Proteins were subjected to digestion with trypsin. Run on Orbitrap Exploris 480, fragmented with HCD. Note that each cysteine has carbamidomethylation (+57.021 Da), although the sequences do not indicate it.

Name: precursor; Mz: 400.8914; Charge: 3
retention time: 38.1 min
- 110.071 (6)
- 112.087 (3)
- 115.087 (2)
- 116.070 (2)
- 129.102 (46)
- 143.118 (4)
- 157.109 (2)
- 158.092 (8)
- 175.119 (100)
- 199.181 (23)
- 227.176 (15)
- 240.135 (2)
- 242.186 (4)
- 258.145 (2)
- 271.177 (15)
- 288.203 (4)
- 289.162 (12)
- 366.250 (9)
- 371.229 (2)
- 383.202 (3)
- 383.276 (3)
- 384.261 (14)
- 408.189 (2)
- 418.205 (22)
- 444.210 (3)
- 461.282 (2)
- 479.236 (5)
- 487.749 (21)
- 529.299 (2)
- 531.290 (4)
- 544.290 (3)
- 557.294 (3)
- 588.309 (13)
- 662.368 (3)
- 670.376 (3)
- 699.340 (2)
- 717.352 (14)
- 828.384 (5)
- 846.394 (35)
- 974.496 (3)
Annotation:
112.09	immonium R-NH3
157.11	y1-H2O
158.09	y1-NH3
175.12	y1
199.18	a2
227.18	b2
240.14	int(KE-H2O)
242.19	int(IK)
258.15	int(KE)
289.16	y2
371.23	int(IKE)
418.21	y3
444.21	int(KEEG)
479.24	y8-NH3^2
487.75	y8^2
531.29	y4
544.29	y9^2
588.31	y5
670.38	b6
699.34	y6-H2O
717.35	y6
828.38	y7-H2O
846.39	y7
974.50	y8
Best match: IIKEEGIENR
ID confidence: 99%
Monoisotopic mass: 1199.6510 Da | Error: +1.1 ppm | Bonds covered: 9 of 9